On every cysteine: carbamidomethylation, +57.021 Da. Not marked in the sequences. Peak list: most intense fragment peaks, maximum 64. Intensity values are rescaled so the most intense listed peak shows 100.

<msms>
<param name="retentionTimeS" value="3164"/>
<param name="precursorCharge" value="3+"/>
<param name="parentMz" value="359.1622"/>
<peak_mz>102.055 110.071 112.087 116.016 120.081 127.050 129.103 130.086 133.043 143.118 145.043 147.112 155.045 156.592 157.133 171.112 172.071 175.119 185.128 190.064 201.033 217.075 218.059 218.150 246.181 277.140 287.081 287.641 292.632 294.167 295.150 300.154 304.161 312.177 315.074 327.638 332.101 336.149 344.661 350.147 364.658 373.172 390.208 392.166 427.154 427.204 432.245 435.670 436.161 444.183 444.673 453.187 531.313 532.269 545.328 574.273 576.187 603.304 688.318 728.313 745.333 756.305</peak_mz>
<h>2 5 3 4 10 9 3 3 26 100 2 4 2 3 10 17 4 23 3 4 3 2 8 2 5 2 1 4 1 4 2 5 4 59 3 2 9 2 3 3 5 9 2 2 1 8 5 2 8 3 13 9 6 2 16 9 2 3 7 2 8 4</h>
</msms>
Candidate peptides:
1. GLCGNFDHR: 99%
Mods: only the fixed ones; Calculated monoisotopic mass: 1074.4665 Da; Precursor mass error: -1.6 ppm; Explained intensity: 73%; Organism: Homo sapiens; Measured neutral mass: 1074.465 Da; Order not shown by the fragments: G1-L2
Ions assigned:
110.071  imm(H)
112.087  imm(R-NH3)
120.081  imm(F)
133.043  imm(C(cam))
143.118  a2
156.592  y2++
171.112  b2
172.071  internal-GN
175.119  y1
190.064  internal-CG-CO
218.059  internal-CG
287.641  y4++
294.167  y2-H2O
295.150  y2-NH3
312.177  y2
332.101  internal-CGN
336.149  y5-NH3++
344.661  y5++
364.658  y6-NH3++
373.172  y6++
427.204  y3
444.183  y7-H2O++
444.673  y7-NH3++
453.187  y7++
574.273  y4
688.318  y5
728.313  y6-NH3
745.333  y6

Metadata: Taxon: Homo sapiens. The data were collected using HCD fragmentation.